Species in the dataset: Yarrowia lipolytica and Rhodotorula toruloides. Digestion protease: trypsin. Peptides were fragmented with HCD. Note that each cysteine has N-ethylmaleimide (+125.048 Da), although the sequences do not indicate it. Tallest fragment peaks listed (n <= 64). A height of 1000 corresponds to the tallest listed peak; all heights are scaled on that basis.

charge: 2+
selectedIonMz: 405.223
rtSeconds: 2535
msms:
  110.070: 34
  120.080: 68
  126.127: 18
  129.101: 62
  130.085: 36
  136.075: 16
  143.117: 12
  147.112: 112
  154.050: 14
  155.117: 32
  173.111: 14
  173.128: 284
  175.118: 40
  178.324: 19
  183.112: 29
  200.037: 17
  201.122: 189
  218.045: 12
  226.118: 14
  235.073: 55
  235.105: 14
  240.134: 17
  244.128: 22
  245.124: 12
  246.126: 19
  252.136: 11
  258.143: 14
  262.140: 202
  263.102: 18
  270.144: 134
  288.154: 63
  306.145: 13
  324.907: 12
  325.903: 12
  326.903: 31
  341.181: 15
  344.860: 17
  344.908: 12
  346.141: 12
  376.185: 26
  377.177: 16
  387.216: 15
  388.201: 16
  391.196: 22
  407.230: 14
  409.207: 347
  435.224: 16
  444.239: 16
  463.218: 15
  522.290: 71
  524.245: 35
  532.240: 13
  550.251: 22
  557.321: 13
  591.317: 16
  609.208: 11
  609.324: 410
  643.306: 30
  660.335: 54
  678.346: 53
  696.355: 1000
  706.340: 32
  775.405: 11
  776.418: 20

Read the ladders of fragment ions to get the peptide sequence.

The precursor, m/z 405.223 with charge state 2+, has neutral mass 808.431 Da.

Stepping through the y ions from the C-terminus, beginning from water plus a proton (19.018):
y1 147.112: +128.094 = K
y2 262.140: +115.028 = D
y3 409.207: +147.067 = F
y4 522.290: +113.083 = L/I
y5 609.324: +87.034 = S
y6 696.355: +87.031 = S
Delta mass, final y ion to intact peptide (MH+): 113.08 = L/I

b series, read from the N-terminus, starting from a proton (1.007):
b2 201.122: +200.115 = a gap (could be L/I + S, or T + V, in either order)
b3 288.154: +87.032 = S

Sequence matched: ISSIFDK (theoretical mass 808.433 Da). The mass differences alone cannot distinguish L from I.

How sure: 95%
Ion assignments: 147.112 (y(1)+); 262.140 (y(2)+); 409.207 (y(3)+); 522.290 (y(4)+); 609.324 (y(5)+); 696.355 (y(6)+); 201.122 (b(2)+); 288.154 (b(3)+); 129.101 (y(1)-H2O+); 130.085 (y(1)-NH3+); 244.128 (y(2)-H2O+); 391.196 (y(3)-H2O+); 591.317 (y(5)-H2O+); 678.346 (y(6)-H2O+); 183.112 (b(2)-H2O+); 270.144 (b(3)-H2O+); 173.128 (a(2)+); 263.102 (int(FD)); 376.185 (int(IFD)); 435.224 (int(SSIF)); 463.218 (int(SIFD)); 120.080 (imm. F)